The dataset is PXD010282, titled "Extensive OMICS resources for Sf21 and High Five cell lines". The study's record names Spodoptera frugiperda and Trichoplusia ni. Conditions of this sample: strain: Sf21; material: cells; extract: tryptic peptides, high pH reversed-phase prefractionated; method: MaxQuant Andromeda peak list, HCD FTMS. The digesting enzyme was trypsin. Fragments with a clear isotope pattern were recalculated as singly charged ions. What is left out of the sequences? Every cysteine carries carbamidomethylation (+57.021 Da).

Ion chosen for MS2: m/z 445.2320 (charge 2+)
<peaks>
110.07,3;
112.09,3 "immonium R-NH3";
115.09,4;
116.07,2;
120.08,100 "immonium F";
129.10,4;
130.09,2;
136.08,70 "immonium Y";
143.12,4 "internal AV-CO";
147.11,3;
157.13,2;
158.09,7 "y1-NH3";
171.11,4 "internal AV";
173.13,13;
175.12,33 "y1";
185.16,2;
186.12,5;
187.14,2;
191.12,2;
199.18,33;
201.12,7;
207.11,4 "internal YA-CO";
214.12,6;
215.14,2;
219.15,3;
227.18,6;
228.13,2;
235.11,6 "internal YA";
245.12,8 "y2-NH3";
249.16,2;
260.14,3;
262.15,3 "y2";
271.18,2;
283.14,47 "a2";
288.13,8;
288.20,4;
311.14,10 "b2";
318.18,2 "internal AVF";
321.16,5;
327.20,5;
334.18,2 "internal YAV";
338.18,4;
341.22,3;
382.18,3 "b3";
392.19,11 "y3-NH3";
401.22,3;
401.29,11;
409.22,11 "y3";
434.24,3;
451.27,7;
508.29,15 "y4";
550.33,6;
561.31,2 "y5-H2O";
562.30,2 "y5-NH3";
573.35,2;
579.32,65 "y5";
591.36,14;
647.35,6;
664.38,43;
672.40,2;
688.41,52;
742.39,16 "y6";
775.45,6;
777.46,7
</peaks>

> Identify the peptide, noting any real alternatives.
  FYAVFSR (very high, 99%)